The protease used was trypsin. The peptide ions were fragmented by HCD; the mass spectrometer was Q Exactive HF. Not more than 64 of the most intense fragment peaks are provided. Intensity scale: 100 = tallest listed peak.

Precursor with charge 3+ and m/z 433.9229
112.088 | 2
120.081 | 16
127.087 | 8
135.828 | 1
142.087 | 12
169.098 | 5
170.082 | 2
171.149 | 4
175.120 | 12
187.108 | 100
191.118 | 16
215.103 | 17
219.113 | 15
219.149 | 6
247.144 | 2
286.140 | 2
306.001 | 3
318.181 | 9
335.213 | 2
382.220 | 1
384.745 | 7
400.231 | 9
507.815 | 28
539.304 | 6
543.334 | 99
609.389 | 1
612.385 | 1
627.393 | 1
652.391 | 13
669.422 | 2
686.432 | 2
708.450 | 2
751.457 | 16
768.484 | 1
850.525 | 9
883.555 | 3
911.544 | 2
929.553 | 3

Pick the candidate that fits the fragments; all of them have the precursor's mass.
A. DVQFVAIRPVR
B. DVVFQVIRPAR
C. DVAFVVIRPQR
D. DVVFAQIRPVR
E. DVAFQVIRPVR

C.

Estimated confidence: very high
Fragment assignments: 175.120 (y1), 400.231 (y3), 669.422 (y5), 335.213 (y5++), 768.484 (y6), 384.745 (y6++), 507.815 (y8++), 543.334 (y9++), 215.103 (b2), 286.140 (b3), 382.220 (y3-H2O), 539.304 (y4-NH3), 652.391 (y5-NH3), 751.457 (y6-NH3), 850.525 (y7-NH3), 187.108 (a2), 191.118 (AF-CO internal), 219.113 (AF internal), 219.149 (FV-CO internal), 247.144 (FV internal), 318.181 (VAF internal), 112.088 (imm R-NH3), 120.081 (imm F)